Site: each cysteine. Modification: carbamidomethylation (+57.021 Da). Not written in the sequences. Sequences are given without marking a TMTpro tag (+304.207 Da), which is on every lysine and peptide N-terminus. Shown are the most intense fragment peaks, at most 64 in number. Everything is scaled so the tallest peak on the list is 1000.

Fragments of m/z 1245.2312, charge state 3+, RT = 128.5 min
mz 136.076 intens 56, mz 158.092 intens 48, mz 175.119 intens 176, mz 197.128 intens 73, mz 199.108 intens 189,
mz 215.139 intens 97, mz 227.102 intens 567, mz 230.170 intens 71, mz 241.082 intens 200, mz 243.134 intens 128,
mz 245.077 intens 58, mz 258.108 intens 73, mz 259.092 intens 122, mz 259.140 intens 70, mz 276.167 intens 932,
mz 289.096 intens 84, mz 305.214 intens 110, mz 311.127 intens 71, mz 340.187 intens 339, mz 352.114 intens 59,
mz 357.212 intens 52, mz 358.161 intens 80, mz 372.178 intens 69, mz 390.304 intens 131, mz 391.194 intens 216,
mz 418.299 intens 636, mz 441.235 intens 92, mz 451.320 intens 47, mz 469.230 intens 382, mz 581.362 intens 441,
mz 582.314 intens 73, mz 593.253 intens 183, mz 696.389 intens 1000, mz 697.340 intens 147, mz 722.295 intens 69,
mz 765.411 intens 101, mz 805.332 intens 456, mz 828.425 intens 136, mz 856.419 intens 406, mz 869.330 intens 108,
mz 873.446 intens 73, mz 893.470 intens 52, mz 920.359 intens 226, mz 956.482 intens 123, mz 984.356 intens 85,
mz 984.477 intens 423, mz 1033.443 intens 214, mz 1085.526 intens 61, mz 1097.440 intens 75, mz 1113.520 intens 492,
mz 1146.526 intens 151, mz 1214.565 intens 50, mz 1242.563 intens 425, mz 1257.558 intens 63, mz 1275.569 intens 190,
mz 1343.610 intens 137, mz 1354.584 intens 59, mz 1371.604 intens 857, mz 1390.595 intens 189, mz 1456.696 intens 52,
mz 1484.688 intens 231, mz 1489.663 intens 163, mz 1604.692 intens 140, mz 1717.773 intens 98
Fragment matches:
ion	m/z
y1 +R	175.119
y2 +T	276.167
y3 +D	391.194
y5 +SD	593.253
y6 +E	722.295
y7 +M(+15.99)	869.330
y8 +D	984.356
y9 +L	1097.440
b1 +L	418.299
b2 +Y	581.362
b3 +D	696.389
b4 +C	856.419
b5 +Q	984.477
b6 +E	1113.520
b7 +E	1242.563
b8 +E	1371.604
b9 +I	1484.688
y1-NH3	158.092
y2-NH3	259.140
y7-CH4SO	805.332
y8-CH4SO	920.359
y9-CH4SO	1033.443
y10-CH4SO	1146.526
y11-CH4SO	1275.569
y12-CH4SO	1390.595
y13-CH4SO	1489.663
y14-CH4SO	1604.692
y15-CH4SO	1717.773
b8-NH3	1354.584
a1	390.304
a4	828.425
a5	956.482
a6	1085.526
a7	1214.565
a8	1343.610
a9	1456.696
int PE-CO	199.108
int EI-CO	215.139
int PE	227.102
int EE-H2O	241.082
int EI	243.134
int DE	245.077
int QE	258.108
int EE	259.092
int CQ	289.096
int EIP	340.187
int EID	358.161
int EEI	372.178
int EEIP	469.230
int PELEI	582.314
int PELEID	697.340
imm Y	136.076
cleaved tag	305.214
Peptide candidates:
* LYDCQEEEIPELEIDVDELLDM(+15.99)ESDDTR, almost certain
Modifications: oxidation on M22
Monoisotopic mass: 3732.6719 Da
Explained intensity: 94%
Backbone bonds with an ion: 17 of 27
Protein: Protein phosphatase 1 regulatory subunit 14B (Ppp1r14b, Q62084)
Protein positions: 82-109
Measured neutral mass: 3732.672 Da
Order taken from the database: P10-L19, S24-D25

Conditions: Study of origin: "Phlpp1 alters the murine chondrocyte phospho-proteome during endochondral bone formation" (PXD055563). The sample analysed here came from Mus musculus. Protein cleavage by trypsin. Instrument = Orbitrap Fusion Lumos.